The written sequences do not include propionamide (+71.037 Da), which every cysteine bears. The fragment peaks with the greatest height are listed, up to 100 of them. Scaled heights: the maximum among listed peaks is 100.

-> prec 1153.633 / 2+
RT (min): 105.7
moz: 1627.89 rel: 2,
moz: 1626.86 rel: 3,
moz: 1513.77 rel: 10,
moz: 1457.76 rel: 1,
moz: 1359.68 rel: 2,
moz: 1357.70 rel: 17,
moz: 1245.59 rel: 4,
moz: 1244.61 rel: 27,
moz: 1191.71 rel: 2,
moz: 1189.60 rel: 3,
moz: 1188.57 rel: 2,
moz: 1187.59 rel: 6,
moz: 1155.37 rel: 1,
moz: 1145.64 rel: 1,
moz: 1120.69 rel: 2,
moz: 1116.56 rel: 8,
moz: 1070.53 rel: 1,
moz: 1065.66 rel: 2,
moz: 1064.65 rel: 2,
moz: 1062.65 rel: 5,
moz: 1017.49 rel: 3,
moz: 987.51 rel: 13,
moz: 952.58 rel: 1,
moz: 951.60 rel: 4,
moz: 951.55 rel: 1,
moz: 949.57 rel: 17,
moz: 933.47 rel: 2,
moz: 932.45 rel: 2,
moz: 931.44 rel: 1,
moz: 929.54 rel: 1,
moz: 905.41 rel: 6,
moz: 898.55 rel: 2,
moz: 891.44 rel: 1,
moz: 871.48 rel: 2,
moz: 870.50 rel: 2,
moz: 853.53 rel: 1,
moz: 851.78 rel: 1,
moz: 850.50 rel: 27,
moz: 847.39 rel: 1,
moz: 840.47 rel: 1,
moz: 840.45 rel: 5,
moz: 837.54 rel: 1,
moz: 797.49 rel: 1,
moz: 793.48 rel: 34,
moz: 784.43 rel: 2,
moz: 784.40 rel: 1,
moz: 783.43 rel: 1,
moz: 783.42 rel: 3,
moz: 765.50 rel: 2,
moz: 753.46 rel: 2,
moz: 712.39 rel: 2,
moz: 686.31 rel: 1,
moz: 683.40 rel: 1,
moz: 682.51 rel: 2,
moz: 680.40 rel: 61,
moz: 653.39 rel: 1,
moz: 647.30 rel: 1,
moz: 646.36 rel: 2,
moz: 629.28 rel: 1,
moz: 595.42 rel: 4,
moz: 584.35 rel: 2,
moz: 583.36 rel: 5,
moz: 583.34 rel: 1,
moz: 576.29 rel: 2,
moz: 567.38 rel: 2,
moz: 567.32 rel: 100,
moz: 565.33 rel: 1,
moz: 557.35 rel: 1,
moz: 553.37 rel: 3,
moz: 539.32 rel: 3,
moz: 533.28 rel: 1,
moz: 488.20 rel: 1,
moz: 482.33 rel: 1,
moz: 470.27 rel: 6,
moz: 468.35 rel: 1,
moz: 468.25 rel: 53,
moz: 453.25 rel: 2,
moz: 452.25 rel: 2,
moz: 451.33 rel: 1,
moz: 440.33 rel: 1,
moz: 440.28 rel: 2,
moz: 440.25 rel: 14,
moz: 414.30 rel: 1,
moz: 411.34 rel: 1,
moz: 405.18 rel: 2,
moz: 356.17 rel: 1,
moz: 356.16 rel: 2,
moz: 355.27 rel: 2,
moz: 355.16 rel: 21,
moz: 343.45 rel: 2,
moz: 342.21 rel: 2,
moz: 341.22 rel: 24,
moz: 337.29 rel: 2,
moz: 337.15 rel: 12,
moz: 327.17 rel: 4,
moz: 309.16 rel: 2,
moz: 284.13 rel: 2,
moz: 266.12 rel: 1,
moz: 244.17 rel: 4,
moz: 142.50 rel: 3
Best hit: (pyro)-QATAIVLLGVIGAEFGAEIEPPK - 99%
PTMs: cyclisation to pyroglutamate on the N-terminus; Formula: C107H172N24O32; Cleavages seen: 19 of 22; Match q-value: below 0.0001; Protein match: WD repeat-containing protein 7 (WDR7, Q9Y4E6); Protein's organism: Homo sapiens; Measured neutral mass: 2305.251 Da; Order taken from the database: Q1-T3, P22-K23
What each peak is: 244.17 = y2, 266.12 = b3-18, 284.13 = b3, 327.17 = a4, 337.15 = b4-18, 341.22 = y3, 355.16 = b4, 405.18 = int GAEF, 440.25 = a5, 452.25 = y4-18, 468.25 = b5, 470.27 = y4, 539.32 = a6, 565.33 = y5-18, 567.32 = b6, 583.34 = y5, 680.40 = b7, 712.39 = y6, 783.43 = y7, 784.43 = y7 13C, 793.48 = b8, 840.45 = y8, 850.50 = b9, 870.50 = y17^2+, 949.57 = b10, 987.51 = y9, 1062.65 = b11, 1116.56 = y10, 1187.59 = y11, 1244.61 = y12, 1357.70 = y13, 1513.77 = y15, 1626.86 = y16

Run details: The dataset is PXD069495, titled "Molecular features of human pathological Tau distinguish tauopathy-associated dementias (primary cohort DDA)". The sample was obtained from Homo sapiens. The sample: material: cerebral cortex; clinical group: chronic traumatic encephalopathy; extract: sarkosyl-insoluble fraction. The protease used was trypsin. Data acquired on timsTOF Pro.